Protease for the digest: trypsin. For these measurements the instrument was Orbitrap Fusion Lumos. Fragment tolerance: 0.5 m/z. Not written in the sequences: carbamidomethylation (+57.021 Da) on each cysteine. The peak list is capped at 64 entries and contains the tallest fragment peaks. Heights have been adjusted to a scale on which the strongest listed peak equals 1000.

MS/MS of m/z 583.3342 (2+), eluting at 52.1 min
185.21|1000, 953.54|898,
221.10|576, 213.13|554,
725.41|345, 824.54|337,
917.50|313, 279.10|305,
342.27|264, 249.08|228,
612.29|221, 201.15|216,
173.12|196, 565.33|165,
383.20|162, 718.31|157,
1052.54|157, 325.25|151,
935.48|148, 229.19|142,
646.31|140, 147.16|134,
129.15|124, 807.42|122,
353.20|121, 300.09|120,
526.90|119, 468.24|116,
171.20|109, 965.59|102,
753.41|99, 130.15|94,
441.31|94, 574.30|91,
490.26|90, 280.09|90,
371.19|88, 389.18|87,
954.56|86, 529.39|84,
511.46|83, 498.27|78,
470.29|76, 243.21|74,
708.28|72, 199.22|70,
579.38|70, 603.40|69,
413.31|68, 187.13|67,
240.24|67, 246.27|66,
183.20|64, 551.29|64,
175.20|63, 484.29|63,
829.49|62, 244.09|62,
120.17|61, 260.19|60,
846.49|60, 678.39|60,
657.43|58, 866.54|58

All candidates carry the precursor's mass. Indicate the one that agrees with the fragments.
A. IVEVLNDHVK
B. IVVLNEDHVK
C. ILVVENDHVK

A, that is, IVEVLNDHVK.

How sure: 0.99
Ions assigned:
mz,ion
185.21,a2+
953.54,y8+
213.13,b2+
725.41,y6+
824.54,y7+
342.27,b3+
612.29,y5+
383.20,y3+
1052.54,y9+
935.48,y8-H2O+
229.19,y2-NH3+
147.16,y1+
129.15,y1-H2O+
807.42,y7-NH3+
526.90,y9++
441.31,b4+
574.30,precursor-H2O++
954.56,y8+ 13C
498.27,y4+
413.31,a4+
246.27,y2+